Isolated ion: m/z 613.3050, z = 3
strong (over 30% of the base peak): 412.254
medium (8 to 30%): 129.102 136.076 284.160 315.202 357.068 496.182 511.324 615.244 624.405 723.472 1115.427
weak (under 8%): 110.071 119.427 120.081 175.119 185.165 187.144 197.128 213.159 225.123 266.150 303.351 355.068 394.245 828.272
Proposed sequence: [-17.0265]-QLDNM[+15.9949]DDGNVIIVPPAK
Reliability: probable
Other contenders: none
PTMs: cyclisation to pyroglutamate on the N-terminus and oxidation on M5
Formula: C79H128N20O28S
Calculated monoisotopic mass: 1836.8928 Da
Error: +0.2 ppm
Intensity explained: 63%
Observed mass: 1836.893 Da
Order taken from the database: Q1-L2, D3-I11, P15-K17
What each peak is: y3 315.202, y4 412.254, y5 511.324, y6 624.405, b2 225.123, y1-H2O 129.102, y4-H2O 394.245, a2 197.128, int(VI-CO) 185.165, int(VI) 213.159, int(PPA) 266.150

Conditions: Enzyme used for proteolysis: trypsin.